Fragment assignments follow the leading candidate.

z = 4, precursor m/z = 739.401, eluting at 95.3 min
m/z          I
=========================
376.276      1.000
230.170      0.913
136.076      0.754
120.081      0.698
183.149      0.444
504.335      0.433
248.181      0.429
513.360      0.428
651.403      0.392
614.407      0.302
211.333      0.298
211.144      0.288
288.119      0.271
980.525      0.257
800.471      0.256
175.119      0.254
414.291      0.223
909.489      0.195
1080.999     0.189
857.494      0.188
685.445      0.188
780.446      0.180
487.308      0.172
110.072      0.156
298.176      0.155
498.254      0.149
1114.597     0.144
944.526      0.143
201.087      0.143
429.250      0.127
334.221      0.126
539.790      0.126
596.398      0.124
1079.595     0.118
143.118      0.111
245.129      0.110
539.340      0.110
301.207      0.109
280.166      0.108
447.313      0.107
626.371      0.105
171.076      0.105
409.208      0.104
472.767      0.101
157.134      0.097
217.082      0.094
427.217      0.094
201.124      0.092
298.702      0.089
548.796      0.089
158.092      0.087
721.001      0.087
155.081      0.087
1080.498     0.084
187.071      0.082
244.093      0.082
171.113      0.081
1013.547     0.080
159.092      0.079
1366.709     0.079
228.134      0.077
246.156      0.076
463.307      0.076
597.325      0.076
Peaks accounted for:
m/z 376.276: y1 +K[TMT6plex]
m/z 504.335: y2 +Q
m/z 651.403: y3 +F
m/z 780.446: y4 +E
m/z 909.489: y5 +E
m/z 980.525: y6 +A
m/z 1079.595: y7 +V
m/z 1366.709: y10 +SEA
m/z 301.207: b1 +[TMT6plex]-A
m/z 414.291: b2 +L
m/z 513.360: b3 +V
m/z 614.407: b4 +T
m/z 685.445: b5 +A
m/z 800.471: b6 +D
m/z 857.494: b7 +G
m/z 944.526: b8 +S
m/z 487.308: y2-NH3
m/z 596.398: b4-H2O
m/z 1013.547: b9-H2O
m/z 1114.597: b10-H2O
m/z 143.118: int AV-CO
m/z 171.113: int AV
m/z 183.149: int PI-CO
m/z 187.071: int AD
m/z 201.087: int EA
m/z 201.124: int VT
m/z 211.144: int PI
m/z 217.082: int SE
m/z 244.093: int ADG
m/z 245.129: int FP
m/z 280.166: int PIS-H2O
m/z 288.119: int TAD
m/z 298.176: int PIS
m/z 427.217: int PISE
m/z 498.254: int PISEA
m/z 597.325: int PISEAV
m/z 120.081: immonium F
m/z 230.170: cleaved tag
Best match: [TMT6plex]-ALVTADGSSTVFPISEAVAEEFQK[TMT6plex]
Reliability: almost certain
Chemical formula: C127[13C]8H214N28[15N]2O43; Theoretical neutral mass: 2953.5690 Da; Matched intensity: 69%; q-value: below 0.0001; Protein match: Protein SphX (sphX, P39665); Position in protein: 35-58; Measured neutral mass: 2953.575 Da

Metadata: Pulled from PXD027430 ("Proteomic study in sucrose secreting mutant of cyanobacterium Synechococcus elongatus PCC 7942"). The biological material was derived from Synechococcus elongatus PCC 7942 = FACHB-805. The sample: strain: PCC 7942. Cleaved with trypsin. Instrument used: Q Exactive HF.